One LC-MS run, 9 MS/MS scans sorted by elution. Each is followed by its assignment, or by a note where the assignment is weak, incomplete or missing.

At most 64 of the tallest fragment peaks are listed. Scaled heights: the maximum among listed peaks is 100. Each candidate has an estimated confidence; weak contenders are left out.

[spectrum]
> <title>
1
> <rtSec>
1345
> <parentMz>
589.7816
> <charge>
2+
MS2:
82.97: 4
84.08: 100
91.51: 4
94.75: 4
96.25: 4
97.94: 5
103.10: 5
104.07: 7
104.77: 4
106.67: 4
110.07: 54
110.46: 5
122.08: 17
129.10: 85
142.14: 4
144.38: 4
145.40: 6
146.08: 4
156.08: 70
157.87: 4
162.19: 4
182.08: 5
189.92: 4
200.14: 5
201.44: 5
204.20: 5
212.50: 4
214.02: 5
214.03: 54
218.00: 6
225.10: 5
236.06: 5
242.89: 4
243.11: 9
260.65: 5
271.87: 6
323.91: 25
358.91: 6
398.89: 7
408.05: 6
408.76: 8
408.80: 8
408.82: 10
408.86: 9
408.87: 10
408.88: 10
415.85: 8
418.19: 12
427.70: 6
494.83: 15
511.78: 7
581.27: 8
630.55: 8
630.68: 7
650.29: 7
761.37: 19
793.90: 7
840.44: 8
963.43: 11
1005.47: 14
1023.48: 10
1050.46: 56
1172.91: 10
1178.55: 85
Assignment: KSSDSRQFSH
P(correct): 90%
Not ruled out: none
Assignments:
ion	m/z
y1	156.08
y2	243.11
y6	761.37
y8	963.43
y9	1050.46
b4	418.19
b9	1023.48
y2-H2O	225.10
b9-H2O	1005.47
prec	1178.55
immonium K-NH3	84.08
immonium H	110.07

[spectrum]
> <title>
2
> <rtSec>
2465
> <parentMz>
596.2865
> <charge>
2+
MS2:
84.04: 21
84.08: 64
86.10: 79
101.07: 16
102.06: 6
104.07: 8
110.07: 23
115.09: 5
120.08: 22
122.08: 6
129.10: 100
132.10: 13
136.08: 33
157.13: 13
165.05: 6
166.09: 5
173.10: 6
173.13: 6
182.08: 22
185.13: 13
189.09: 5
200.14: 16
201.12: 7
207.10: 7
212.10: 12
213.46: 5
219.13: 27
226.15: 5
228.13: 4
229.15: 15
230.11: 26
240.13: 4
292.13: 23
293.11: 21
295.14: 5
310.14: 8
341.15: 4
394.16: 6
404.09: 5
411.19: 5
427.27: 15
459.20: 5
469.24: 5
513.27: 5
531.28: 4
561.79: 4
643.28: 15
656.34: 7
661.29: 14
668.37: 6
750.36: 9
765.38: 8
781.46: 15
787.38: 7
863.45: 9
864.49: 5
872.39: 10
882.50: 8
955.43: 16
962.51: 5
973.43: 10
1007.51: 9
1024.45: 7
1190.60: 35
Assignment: SSFHTTPNTSL
P(correct): 98%
Not ruled out: none
Assignments:
ion	m/z
y1	132.10
y2	219.13
y5	531.28
b4	459.20
b6	661.29
b8	872.39
b9	973.43
y2-H2O	201.12
y5-H2O	513.27
b6-H2O	643.28
b9-H2O	955.43
immonium L/I	86.10
immonium H	110.07
immonium F	120.08
Likely interfering peptide: LAKNPSGLTQY/2 at m/z 596.32, with y1 182.08, b2 185.13, y2 310.14, y3 411.19, b4 427.27, b7 668.37, y7 765.38, b8 781.46, b9 882.50, y9 1007.51

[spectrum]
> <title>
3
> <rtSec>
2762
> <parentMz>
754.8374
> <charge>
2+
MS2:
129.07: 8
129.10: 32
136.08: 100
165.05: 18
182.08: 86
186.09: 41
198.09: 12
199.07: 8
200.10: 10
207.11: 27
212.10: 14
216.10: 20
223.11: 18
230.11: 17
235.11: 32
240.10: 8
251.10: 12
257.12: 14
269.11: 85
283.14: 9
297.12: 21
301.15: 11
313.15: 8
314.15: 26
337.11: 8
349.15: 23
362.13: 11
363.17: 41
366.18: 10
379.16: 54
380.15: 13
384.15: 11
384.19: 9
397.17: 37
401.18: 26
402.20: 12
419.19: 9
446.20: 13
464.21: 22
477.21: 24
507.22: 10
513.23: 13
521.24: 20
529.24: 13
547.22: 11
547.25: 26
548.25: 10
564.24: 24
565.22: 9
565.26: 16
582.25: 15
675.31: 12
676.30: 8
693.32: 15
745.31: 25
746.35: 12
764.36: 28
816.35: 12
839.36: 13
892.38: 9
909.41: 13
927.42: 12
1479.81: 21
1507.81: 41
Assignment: YAQTTQAYGQQSY
P(correct): 99%
Not ruled out: none
Assignments:
ion	m/z
y1	182.08
y2	269.11
y3	397.17
y5	582.25
y6	745.31
y7	816.35
b2	235.11
b3	363.17
b4	464.21
b5	565.26
b6	693.32
b7	764.36
b8	927.42
y2-H2O	251.10
y3-H2O	379.16
y3-NH3	380.15
y4-H2O	507.22
y5-H2O	564.24
y5-NH3	565.22
b4-H2O	446.20
b5-H2O	547.25
b6-H2O	675.31
b6-NH3	676.30
b7-H2O	746.35
b8-H2O	909.41
a2	207.11
int. GQ	186.09
int. QS-H2O	198.09
int. AQ	200.10
int. QT-H2O	212.10
int. QS	216.10
int. QT	230.11
int. QQ	257.12
int. AQT-H2O	283.14
int. AQT	301.15
int. GQQ	314.15
int. YGQ	349.15
int. GQQS	401.18
int. AQTT	402.20
int. YGQQ	477.21
immonium Y	136.08

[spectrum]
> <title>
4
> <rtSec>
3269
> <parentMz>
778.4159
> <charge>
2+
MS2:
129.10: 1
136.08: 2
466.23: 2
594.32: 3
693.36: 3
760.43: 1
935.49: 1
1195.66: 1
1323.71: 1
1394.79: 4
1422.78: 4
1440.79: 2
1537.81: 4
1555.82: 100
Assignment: LSYTRFSLARQVD
P(correct): 90%
Not ruled out: none
Assignments:
ion	m/z
y8	935.49
b10	1195.66
b11	1323.71
b12	1422.78
a12	1394.79
prec	1555.82
immonium Y	136.08

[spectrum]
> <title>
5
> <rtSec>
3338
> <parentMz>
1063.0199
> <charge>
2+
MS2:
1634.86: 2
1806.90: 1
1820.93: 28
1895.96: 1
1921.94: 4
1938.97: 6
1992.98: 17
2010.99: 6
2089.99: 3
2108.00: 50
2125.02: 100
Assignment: GEPLSYTRFSLARQVDGDN
P(correct): 60%
Not ruled out: none
Assignments:
ion	m/z
y17	1938.97
b16	1820.93
b18	1992.98
y17-NH3	1921.94
prec	2125.02

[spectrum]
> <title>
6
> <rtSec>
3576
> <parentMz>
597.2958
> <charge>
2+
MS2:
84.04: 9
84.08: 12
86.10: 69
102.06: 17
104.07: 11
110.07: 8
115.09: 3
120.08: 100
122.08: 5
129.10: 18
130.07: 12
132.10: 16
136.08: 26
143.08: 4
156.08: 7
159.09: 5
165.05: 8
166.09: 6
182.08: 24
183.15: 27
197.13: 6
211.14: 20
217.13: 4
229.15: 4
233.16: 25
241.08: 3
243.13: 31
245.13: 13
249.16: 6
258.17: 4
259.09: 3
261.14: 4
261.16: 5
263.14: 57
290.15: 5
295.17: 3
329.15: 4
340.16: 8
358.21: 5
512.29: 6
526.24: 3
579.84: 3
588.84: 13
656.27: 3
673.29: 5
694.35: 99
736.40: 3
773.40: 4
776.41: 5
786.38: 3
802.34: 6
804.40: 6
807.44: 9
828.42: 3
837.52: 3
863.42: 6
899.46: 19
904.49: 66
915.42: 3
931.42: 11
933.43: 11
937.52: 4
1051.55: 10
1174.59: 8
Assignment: FIKDNWEEL
P(correct): 75%
Not ruled out: none
Assignments:
ion	m/z
y1	132.10
y2	261.14
b2	261.16
b6	804.40
y2-H2O	243.13
a2	233.16
a6	776.41
immonium E-H2O	84.04
immonium K-NH3	84.08
immonium L/I	86.10
immonium E	102.06
immonium F	120.08
immonium W	159.09
Likely interfering peptide: AAFPLPSRTSF/2 at m/z 597.32, with b2 143.08, y1 166.09, b3 290.15, y6 694.35, y7 807.44, y8 904.49, y9 1051.55

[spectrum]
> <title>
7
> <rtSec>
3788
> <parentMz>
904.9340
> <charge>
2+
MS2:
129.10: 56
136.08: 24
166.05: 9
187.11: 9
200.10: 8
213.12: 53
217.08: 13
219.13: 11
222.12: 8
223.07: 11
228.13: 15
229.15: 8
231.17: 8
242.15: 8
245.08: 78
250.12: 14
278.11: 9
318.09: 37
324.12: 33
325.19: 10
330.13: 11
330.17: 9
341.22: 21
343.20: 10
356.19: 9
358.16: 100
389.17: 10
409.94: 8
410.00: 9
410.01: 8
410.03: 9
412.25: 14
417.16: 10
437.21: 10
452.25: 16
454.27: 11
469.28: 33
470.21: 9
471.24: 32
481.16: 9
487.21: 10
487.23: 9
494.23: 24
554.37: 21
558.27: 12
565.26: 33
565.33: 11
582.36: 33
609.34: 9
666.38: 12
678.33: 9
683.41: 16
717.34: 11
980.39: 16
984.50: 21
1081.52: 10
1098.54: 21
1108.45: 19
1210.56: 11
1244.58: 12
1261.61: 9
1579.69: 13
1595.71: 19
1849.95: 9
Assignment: none found

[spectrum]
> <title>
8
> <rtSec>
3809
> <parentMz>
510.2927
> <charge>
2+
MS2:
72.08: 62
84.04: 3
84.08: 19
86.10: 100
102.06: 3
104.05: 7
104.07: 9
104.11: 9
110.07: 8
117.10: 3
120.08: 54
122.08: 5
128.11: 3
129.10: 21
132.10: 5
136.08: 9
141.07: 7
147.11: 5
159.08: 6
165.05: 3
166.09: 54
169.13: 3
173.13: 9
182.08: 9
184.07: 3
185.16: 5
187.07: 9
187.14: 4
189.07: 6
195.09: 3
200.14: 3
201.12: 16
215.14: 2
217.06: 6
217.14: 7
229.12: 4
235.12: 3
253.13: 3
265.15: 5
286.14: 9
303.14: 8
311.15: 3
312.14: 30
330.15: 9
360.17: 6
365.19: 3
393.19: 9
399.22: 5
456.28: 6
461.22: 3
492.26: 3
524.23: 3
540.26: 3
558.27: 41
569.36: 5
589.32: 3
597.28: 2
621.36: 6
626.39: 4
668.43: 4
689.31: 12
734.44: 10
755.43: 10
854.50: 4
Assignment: ADVLKVEVF
P(correct): 85%
Not ruled out: none
Assignments:
ion	m/z
y1	166.09
y2	265.15
y5	621.36
y6	734.44
b2	187.07
b3	286.14
b4	399.22
b6	626.39
b7	755.43
b8	854.50
a2	159.08
int. VE-CO	201.12
int. VE	229.12
int. DVLK	456.28
immonium V	72.08
immonium E-H2O	84.04
immonium K-NH3	84.08
immonium L/I	86.10
immonium E	102.06
immonium F	120.08

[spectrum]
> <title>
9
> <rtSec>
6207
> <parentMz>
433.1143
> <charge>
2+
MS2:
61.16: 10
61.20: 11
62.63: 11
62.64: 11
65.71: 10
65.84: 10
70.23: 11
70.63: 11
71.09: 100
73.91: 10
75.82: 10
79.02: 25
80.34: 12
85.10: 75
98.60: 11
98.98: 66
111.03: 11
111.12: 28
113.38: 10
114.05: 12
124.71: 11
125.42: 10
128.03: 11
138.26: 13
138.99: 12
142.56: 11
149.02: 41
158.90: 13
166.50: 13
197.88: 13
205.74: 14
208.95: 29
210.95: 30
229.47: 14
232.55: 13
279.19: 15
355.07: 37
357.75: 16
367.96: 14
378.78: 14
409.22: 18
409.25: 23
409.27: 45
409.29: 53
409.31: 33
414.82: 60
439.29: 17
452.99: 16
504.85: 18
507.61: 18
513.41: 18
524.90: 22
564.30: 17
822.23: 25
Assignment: unassigned

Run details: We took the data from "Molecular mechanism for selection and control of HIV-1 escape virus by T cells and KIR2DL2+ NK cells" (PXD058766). Species in the dataset: Homo sapiens and Human immunodeficiency virus 1. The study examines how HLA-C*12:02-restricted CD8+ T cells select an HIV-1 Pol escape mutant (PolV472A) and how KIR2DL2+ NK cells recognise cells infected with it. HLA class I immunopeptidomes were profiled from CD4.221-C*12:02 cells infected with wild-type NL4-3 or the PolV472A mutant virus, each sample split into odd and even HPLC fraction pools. Proteolytic digestion was not part of the sample preparation. Acquisition was done on Q Exactive HF.